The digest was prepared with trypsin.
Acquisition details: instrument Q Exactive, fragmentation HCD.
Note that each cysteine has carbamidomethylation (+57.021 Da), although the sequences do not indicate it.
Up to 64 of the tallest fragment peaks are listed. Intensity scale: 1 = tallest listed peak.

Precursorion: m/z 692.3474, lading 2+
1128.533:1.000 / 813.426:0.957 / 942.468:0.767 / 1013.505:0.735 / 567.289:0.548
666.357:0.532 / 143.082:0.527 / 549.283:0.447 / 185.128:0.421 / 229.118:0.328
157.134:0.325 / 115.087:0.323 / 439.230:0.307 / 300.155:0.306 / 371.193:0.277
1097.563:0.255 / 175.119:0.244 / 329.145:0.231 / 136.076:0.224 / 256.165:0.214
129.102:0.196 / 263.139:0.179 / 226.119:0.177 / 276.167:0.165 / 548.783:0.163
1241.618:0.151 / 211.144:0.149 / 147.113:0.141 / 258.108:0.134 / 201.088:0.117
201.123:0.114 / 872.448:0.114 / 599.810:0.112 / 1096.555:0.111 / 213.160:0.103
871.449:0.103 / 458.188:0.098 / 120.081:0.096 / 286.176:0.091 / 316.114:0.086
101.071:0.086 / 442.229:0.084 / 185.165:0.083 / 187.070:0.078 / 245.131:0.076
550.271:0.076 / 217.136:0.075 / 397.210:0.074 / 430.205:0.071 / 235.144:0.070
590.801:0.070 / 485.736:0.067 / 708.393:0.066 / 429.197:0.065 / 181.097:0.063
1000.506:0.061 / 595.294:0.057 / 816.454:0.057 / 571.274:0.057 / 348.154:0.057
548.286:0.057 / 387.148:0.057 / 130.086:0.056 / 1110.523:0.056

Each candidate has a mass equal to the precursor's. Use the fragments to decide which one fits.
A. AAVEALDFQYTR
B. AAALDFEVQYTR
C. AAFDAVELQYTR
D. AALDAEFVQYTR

D (AALDAEFVQYTR).

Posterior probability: 0.99
Assigned peaks: 101.071 immonium Q; 115.087 a2; 120.081 immonium F; 136.076 immonium Y; 143.082 b2; 157.134 AL-CO internal; 175.119 y1; 185.128 AL internal; 187.070 DA internal; 201.088 AE internal; 201.123 LD-CO internal; 229.118 LD internal; 256.165 b3; 276.167 y2; 300.155 ALD internal; 316.114 DAE internal; 348.154 AEF internal; 371.193 b4; 429.197 LDAE internal; 439.230 y3; 442.229 b5; 549.283 y4-H2O; 567.289 y4; 571.274 b6; 666.357 y5; 813.426 y6; 942.468 y7; 1013.505 y8; 1110.523 y9-H2O; 1128.533 y9; 1241.618 y10